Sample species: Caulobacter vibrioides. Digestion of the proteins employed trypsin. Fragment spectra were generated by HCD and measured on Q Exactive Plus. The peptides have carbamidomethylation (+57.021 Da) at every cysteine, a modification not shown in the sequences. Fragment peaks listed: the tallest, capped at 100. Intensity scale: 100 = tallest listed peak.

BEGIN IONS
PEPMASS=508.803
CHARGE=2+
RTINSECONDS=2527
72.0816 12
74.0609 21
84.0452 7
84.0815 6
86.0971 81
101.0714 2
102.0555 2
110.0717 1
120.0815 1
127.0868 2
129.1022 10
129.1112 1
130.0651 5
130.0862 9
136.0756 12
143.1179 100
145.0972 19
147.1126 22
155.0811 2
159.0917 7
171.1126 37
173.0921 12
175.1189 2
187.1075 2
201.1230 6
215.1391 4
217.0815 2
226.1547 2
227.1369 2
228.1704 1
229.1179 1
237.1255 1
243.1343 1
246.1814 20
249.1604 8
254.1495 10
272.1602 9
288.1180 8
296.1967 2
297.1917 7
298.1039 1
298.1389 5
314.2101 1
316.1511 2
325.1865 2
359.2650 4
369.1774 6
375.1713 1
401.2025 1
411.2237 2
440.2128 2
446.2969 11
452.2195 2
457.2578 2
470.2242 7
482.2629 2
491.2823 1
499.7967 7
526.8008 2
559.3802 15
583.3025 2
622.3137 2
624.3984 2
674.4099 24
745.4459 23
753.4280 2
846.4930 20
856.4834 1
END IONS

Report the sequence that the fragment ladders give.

The precursor's neutral mass is 1015.591 Da, given m/z 508.803 and charge 2+.

y fragments, read from the C-terminus, starting with one water and one proton (19.018):
y1 147.1126: +128.0948 = K
y2 246.1814: +99.0688 = V
y3 359.2650: +113.0836 = L/I
y4 446.2969: +87.0319 = S
y5 559.3802: +113.0833 = L/I
y6 674.4099: +115.0297 = D
y7 745.4459: +71.0360 = A
y8 846.4930: +101.0471 = T
From the last y ion up to MH+: 170.11 = a gap that could be A + V, or G + L/I

b ions: N-terminus first, starting mass one proton (1.007):
b2 171.1126: +170.1053 = a gap that could be A + V, or G + L/I
b3 272.1602: +101.0476 = T

So far the sequence reads {170.1053}TADLSLVK, with masses in place of the unread parts. Leu and Ile weigh the same, so both are written L.

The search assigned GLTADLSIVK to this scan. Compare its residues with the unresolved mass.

- GL: calculated 170.106, observed 170.1053
The whole peptide comes to 1015.591 Da, against 1015.591 measured.

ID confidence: confident
Identified fragments: {"72.0816": "immonium V", "74.0609": "immonium T", "84.0815": "immonium K-NH3", "86.0971": "immonium L/I", "129.1022": "y1-H2O", "130.0862": "y1-NH3", "143.1179": "a2", "145.0972": "int TA-CO", "147.1126": "y1", "155.0811": "int TA-H2O", "171.1126": "b2", "173.0921": "int TA", "201.1230": "int LS", "215.1391": "int LT", "228.1704": "y2-H2O", "229.1179": "int DL", "246.1814": "y2", "254.1495": "b3-H2O", "272.1602": "b3", "288.1180": "int TAD", "298.1389": "int DLS-H2O", "316.1511": "int DLS", "325.1865": "b4-H2O", "359.2650": "y3", "401.2025": "int LTAD", "440.2128": "b5-H2O", "446.2969": "y4", "499.7967": "precursor-H2O^2+", "559.3802": "y5", "674.4099": "y6", "745.4459": "y7", "846.4930": "y8"}